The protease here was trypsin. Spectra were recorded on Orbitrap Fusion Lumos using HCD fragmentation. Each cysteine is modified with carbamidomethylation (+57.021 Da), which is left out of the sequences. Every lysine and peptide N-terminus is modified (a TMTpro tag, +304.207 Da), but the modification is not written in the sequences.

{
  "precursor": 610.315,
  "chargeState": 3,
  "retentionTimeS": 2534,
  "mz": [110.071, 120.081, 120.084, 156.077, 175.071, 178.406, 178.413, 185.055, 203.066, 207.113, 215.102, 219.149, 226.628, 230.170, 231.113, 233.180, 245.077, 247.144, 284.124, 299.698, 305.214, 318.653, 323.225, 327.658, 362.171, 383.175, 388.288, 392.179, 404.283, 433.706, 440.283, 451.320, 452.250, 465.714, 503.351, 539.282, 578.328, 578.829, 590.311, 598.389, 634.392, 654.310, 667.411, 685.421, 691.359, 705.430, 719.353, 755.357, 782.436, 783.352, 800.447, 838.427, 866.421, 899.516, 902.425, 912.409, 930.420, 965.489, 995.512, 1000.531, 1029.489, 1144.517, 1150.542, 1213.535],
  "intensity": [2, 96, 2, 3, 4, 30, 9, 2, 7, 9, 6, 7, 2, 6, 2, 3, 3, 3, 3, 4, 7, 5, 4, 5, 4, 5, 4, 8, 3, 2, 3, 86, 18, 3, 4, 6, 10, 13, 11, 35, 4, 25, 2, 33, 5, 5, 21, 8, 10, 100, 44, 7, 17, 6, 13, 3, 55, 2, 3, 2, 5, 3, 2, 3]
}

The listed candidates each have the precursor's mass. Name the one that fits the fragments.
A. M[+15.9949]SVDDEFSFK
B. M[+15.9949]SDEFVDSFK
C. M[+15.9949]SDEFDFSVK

Option B, M[+15.9949]SDEFVDSFK. b and y ions matched to peaks: 7 for A, 13 for B and 7 for C.

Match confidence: 0.99
Peak identities: imm(F) at 120.081, int SD-CO at 175.071, int SD-H2O at 185.055, int SD at 203.066, int VD at 215.102, int FV-CO at 219.149, int DE at 245.077, int FV at 247.144, y_2²⁺ at 299.698, intact tag at 305.214, int FVD at 362.171, y_1 at 451.320, b_1 at 452.250, b_2 at 539.282, b_3-CH4SO at 590.311, y_2 at 598.389, b_3 at 654.310, y_3-H2O at 667.411, y_3 at 685.421, b_4-CH4SO at 719.353, a_4 at 755.357, y_4-H2O at 782.436, b_4 at 783.352, y_4 at 800.447, b_5-CH4SO at 866.421, y_5 at 899.516, a_5 at 902.425, b_5-H2O at 912.409, b_5 at 930.420, b_6-CH4SO at 965.489, b_6 at 1029.489, b_7 at 1144.517, b_8-H2O at 1213.535